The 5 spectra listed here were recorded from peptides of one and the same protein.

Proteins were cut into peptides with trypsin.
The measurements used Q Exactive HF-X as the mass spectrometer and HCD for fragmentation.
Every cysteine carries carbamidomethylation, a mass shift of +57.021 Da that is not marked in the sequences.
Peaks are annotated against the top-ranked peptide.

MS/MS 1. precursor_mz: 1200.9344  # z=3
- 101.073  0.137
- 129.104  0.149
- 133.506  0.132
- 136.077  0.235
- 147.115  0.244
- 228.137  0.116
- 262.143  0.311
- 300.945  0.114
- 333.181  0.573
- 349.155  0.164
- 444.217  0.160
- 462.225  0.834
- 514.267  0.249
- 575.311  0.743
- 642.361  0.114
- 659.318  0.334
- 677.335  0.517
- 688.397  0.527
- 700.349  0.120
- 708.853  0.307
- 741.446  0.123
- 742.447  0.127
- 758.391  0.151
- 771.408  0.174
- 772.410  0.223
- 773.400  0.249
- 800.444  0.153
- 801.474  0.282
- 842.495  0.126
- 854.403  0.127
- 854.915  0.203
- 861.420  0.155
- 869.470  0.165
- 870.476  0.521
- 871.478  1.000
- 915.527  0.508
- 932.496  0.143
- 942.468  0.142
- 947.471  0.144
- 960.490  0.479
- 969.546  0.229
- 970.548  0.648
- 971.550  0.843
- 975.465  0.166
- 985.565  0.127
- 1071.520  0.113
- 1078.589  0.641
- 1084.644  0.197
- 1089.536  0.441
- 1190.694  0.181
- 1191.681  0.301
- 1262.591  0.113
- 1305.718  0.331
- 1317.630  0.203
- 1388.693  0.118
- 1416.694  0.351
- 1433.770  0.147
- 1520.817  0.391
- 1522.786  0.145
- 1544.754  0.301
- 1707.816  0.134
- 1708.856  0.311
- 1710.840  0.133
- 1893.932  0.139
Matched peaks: Imm-Q 101.073, y1-H2O 129.104, Imm-Y 136.077, y1 147.115, int(VQ) 228.137, y2 262.143, y3 333.181, int(QYG) 349.155, y4-H2O 444.217, y4 462.225, b4 514.267, y5 575.311, b12^2 659.318, b5 677.335, y6 688.397, b13^2 708.853, y7 801.474, b7 861.420, y8 915.527, a8 932.496, b8 960.490, b18^2 975.465, b9-H2O 1071.520, y9 1078.589, b9 1089.536, y10 1191.681, y11 1305.718, b12 1317.630, a13 1388.693, b13 1416.694, y12 1433.770, y13 1520.817, b14 1544.754, b15 1707.816
First choice: ELDRYPSVEGGNVQYGQGMSQNLYNLLLEADK, confident

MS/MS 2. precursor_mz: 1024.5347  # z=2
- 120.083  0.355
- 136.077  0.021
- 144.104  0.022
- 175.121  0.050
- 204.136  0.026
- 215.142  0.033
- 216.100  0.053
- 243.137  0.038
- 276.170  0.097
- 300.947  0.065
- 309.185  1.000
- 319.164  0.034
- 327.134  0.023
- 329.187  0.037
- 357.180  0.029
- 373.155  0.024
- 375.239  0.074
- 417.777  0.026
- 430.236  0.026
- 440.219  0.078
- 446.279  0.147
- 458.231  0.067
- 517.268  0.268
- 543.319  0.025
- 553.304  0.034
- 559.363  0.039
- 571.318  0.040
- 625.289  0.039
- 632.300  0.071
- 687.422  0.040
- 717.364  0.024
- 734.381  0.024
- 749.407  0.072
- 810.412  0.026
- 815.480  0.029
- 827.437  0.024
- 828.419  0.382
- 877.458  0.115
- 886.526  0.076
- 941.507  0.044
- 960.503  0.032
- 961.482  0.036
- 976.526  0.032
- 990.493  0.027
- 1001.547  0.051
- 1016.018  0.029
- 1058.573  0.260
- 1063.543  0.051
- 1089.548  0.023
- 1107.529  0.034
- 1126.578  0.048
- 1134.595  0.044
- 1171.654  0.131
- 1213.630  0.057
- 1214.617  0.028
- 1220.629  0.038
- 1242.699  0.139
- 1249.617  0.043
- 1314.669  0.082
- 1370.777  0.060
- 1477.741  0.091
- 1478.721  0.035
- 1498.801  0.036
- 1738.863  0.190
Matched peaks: y1 175.121, b2 215.142, y2 276.170, int(ALGD) 357.180, y3 375.239, y4 446.279, y5 559.363, y6 687.422, y7 815.480, y8 886.526, b9 990.493, y9 1001.547, precursor-NH3^2 1016.018, y10 1058.573, y11 1171.654, y12 1242.699, y14 1498.801
First choice: LTSTM(ox)QQALGDAQQIAVTR, fairly confident

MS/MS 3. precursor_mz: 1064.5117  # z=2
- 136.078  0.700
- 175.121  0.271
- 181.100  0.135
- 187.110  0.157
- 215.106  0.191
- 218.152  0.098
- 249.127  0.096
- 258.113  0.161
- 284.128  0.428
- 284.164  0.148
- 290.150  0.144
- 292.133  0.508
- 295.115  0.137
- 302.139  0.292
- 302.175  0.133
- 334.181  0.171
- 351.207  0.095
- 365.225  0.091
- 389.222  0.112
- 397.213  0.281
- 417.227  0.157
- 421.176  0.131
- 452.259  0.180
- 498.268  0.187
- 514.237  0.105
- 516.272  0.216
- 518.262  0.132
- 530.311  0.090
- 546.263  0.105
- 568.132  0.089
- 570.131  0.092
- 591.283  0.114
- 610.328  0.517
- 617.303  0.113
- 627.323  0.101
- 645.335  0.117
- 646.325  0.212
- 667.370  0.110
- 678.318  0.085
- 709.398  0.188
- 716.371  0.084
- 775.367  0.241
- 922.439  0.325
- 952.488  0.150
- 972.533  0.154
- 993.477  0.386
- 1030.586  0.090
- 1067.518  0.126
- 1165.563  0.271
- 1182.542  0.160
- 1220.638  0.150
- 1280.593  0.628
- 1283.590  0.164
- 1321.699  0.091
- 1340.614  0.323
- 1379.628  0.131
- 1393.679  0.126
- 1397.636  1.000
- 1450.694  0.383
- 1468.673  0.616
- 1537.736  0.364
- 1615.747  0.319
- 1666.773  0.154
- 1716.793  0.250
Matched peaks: Imm-Y 136.078, y1 175.121, y2 290.150, b3 334.181, y3 389.222, int(YQE) 421.176, y4 518.262, b5 591.283, y5 646.325, b6 678.318, y6 775.367, y7 922.439, y8 993.477, y10 1165.563, y11 1280.593, y12 1393.679, y13 1450.694, y14 1537.736, y15 1666.773
First choice: GLYQESGIDTAAFEQEVDR, confident

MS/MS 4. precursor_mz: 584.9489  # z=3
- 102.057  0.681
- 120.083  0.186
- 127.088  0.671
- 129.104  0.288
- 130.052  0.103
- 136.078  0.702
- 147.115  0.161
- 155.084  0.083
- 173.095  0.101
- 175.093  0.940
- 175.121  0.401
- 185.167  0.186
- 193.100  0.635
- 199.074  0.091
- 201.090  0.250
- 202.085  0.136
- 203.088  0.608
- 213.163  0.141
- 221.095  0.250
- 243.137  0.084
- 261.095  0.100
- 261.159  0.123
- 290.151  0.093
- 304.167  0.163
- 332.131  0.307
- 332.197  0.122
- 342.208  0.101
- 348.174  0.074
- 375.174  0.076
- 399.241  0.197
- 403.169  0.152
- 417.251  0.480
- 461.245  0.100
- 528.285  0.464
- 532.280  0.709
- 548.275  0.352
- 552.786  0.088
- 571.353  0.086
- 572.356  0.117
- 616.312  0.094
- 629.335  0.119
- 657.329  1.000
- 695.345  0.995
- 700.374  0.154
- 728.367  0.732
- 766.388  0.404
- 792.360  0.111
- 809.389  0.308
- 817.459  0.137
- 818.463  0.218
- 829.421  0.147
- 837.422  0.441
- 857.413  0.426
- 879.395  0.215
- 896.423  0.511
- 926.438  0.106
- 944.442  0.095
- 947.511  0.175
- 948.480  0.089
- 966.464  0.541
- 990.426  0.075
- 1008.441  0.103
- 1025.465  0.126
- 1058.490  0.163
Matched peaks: Imm-E 102.057, Imm-Y 136.078, int(EA-CO) 173.095, y1 175.121, int(EA) 201.090, int(SN) 202.085, int(EL) 243.137, y2 304.167, y5^2 348.174, b3 399.241, y3 417.251, b4 528.285, y4 532.280, a5 629.335, b5 657.329, y5 695.345, a6 700.374, b6 728.367, y6-NH3 792.360, y6 809.389, a7 829.421, b7 857.413, y7-NH3 879.395, y7 896.423, b8-H2O 926.438, b8 944.442, y8-NH3 1008.441, y8 1025.465, b9 1058.490
First choice: RELEEAESNYDLER, confident
Likely interfering peptide: AMEAAFSEANK/2 at m/z 584.78, with y1 147.115, b2 203.088, y2 261.159, b3 332.131, y3 332.197, b4 403.169, y4 461.245, y5 548.275, y7 766.388, y8 837.422, y9 966.464

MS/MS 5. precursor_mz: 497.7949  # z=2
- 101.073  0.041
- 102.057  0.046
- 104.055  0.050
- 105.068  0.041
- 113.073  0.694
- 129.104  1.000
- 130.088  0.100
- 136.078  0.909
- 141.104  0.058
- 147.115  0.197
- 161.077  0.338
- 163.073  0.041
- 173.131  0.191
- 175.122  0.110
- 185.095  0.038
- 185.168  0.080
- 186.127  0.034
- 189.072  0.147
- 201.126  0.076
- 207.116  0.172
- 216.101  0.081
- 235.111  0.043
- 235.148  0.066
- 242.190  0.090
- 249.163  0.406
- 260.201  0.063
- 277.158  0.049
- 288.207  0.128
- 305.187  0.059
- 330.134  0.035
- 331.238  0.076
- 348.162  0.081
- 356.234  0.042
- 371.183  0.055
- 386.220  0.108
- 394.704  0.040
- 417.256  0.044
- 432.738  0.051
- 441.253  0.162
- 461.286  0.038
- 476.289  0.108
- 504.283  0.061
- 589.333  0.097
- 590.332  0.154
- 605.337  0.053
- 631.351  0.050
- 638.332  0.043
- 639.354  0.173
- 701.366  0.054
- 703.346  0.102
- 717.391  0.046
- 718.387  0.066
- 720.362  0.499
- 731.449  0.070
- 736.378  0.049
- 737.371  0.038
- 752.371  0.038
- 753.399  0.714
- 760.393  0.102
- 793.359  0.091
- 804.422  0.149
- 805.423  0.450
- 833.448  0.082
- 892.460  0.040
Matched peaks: Imm-Y 136.078, y1 175.122, b2 242.190, b3 356.234, y7-NH3^2 432.738, y7^2 441.253, y4 476.289, y5 639.354, y6-NH3 736.378, y6 753.399
First choice: LKNYSLTR, confident

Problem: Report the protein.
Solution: Chaperone protein ClpB (clpB, A0AAW9JUB3, Carnobacterium maltaromaticum).

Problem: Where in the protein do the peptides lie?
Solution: LTSTMQQALGDAQQIAVTR (6-24), GLYQESGIDTAAFEQEVDR (47-65), ELDRYPSVEGGNVQYGQGMSQNLYNLLLEADK (66-97), LKNYSLTR (119-126), RELEEAESNYDLER (486-499).

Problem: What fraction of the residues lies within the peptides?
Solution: 92 of 872 residues, which is 11%.